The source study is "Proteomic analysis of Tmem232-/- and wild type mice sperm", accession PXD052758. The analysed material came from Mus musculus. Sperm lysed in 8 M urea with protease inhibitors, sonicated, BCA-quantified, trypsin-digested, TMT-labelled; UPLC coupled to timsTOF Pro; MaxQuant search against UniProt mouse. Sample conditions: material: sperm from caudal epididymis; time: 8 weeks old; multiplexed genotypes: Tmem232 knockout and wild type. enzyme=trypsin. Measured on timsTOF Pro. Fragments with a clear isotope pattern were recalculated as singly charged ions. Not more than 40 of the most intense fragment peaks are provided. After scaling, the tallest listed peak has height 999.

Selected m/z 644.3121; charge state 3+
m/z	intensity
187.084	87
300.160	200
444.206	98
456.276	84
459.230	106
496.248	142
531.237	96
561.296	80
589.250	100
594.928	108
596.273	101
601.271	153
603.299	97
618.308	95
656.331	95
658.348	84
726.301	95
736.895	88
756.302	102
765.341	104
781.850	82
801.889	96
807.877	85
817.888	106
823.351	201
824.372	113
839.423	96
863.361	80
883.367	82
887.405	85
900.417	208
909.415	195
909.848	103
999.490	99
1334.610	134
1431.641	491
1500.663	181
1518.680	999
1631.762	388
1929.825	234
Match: LWISPSSVHTPN[Deamidated]DAYSR
Conf.: 0.95
Elemental formula: C86H127N23O28
Calculated mass: 1929.9221 Da
Explained intensity: 52%
Bond coverage: 9 of 16
Protein: Prostate and testis expressed 7 (Pate7, E9Q4V7)
Protein's organism: Mus musculus
Measured neutral mass: 1929.914 Da
Peak identities: 496.248 -> y4; 531.237 -> y9^2+; 726.301 -> y6; 807.877 -> y15-NH3^2+; 823.351 -> y7; 900.417 -> y16-H2O^2+; 909.415 -> y16^2+; 1334.610 -> y12; 1431.641 -> y13; 1500.663 -> y14-H2O; 1518.680 -> y14; 1631.762 -> y15